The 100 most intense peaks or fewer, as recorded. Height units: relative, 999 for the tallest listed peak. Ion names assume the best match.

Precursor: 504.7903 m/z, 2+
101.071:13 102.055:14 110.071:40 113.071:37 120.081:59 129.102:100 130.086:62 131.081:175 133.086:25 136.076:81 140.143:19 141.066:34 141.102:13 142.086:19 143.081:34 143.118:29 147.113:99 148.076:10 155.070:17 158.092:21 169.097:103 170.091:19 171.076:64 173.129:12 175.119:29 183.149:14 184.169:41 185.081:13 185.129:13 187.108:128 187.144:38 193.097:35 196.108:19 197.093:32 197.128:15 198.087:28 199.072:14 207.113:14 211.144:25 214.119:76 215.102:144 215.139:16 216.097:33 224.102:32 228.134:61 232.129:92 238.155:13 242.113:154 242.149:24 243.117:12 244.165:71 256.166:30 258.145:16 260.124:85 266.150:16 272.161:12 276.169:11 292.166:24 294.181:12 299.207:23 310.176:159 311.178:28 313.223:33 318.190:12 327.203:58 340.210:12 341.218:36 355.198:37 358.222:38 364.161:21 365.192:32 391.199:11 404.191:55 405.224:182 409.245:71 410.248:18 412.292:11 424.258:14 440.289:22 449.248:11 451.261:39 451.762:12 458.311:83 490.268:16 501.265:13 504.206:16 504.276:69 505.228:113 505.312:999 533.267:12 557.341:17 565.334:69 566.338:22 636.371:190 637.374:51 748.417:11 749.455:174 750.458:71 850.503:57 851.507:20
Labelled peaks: 147.113 is y1 | 310.176 is y2 | 409.245 is y3 | 565.334 is y5 | 636.371 is y6 | 749.455 is y7 | 850.503 is y8 | 260.124 is b3 | 501.265 is b6 | 129.102 is y1-H2O | 130.086 is y1-NH3 | 292.166 is y2-H2O | 141.066 is b2-H2O | 242.113 is b3-H2O | 355.198 is b4-H2O | 131.081 is a2 | 232.129 is a3 | 228.134 is internal AGV | 242.149 is internal IAG | 256.166 is internal GVV | 327.203 is internal AGVV | 341.218 is internal IAGV | 136.076 is immonium Y | 243.117 is b3-H2O 13C | 311.178 is y2 13C | 410.248 is y3 13C | 566.338 is y5 13C | 637.374 is y6 13C | 750.458 is y7 13C | 851.507 is y8 13C
Best candidate: GTTIAGVVYK
Confidence: almost certain
Also possible: none
Modified residues: none
Theoretical neutral mass: 1007.5651 Da
Error: +0.9 ppm
Backbone bonds with an ion: 8 of 9
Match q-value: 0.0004
From protein: Proteasome subunit beta type-7 (PSMB7, Q99436)
Residues: 43-52
Organism: Homo sapiens

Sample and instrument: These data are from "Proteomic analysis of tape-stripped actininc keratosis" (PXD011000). The origin of the sample is Homo sapiens. Recorded for this sample: material: skin stratum corneum (tape strip); clinical group: actinic keratosis lesion. Proteolytic enzyme: trypsin. Instrument: Q Exactive, HCD.